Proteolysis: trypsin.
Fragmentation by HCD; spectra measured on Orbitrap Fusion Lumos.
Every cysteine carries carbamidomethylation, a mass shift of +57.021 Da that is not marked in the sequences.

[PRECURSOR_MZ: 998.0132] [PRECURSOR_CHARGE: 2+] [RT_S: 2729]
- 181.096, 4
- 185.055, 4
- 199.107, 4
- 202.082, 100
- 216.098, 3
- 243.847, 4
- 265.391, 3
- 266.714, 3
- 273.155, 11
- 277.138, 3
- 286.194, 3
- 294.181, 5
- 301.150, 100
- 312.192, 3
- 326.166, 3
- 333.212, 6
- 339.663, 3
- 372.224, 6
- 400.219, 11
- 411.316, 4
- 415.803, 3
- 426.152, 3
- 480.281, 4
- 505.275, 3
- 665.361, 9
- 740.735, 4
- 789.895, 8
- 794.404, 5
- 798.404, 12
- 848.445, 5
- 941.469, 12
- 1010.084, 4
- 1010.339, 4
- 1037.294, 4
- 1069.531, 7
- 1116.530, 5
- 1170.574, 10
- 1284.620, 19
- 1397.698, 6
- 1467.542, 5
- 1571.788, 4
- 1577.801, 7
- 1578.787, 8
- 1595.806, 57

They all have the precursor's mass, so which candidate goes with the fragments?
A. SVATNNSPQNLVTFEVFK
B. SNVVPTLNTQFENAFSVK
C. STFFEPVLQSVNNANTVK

B, i.e. SNVVPTLNTQFENAFSVK. A count of matched b and y ions gives 1 for A, 14 for B and 0 for C.

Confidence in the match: 0.99
Fragment annotation: {"181.096": "internal-PT-H2O", "185.055": "b(2)-NH3", "199.107": "internal-PT", "202.082": "b(2)", "216.098": "internal-NT", "273.155": "a(3)", "294.181": "internal-PTL-H2O", "301.150": "b(3)", "312.192": "internal-PTL", "333.212": "y(3)", "372.224": "a(4)", "400.219": "b(4)", "480.281": "y(4)", "665.361": "y(6)", "789.895": "y(14)-NH3++", "794.404": "y(7)", "798.404": "y(14)++", "941.469": "y(8)", "1069.531": "y(9)", "1170.574": "y(10)", "1284.620": "y(11)", "1397.698": "y(12)", "1577.801": "y(14)-H2O", "1578.787": "y(14)-NH3", "1595.806": "y(14)"}